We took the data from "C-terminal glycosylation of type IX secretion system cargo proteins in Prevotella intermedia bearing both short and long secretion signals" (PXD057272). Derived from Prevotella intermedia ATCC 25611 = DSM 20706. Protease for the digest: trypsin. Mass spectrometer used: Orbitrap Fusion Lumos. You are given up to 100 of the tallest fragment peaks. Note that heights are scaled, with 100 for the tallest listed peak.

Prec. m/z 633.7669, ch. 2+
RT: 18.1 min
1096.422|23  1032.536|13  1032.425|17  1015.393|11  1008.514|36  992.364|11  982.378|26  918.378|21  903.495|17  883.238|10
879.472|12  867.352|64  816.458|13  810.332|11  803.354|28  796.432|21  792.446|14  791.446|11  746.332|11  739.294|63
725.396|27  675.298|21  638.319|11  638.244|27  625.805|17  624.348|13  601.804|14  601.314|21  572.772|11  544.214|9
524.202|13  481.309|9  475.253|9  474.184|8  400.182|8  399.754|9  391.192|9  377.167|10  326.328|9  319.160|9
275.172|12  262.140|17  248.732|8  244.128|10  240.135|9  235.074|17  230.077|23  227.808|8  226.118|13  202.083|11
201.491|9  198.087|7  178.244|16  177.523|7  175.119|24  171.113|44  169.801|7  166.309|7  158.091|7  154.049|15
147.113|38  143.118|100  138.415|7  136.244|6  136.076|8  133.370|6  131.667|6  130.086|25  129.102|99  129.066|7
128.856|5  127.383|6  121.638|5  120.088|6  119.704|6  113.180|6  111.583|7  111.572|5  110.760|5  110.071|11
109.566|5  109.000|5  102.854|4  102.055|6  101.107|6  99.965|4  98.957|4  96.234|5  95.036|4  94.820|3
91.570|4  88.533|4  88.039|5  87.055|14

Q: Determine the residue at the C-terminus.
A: That is lysine (K).

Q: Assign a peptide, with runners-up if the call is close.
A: GLNDGATNM[Oxidation]DDK
Posterior probability: 99%
Alternatives: nothing close

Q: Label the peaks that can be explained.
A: 87.06: imm(N); 88.04: imm(D); 101.11: imm(K); 129.10: y1-H2O; 130.09: y1-NH3; 143.12: a2; 147.11: y1; 171.11: b2; 244.13: y2-H2O; 262.14: y2; 377.17: y3; 400.18: b4; 524.20: y4; 638.24: y5; 675.30: y6-CH4SO; 739.29: y6; 746.33: y7-CH4SO; 803.35: y8-CH4SO; 810.33: y7; 867.35: y8; 918.38: y9-CH4SO; 982.38: y9; 1032.43: y10-CH4SO; 1096.42: y10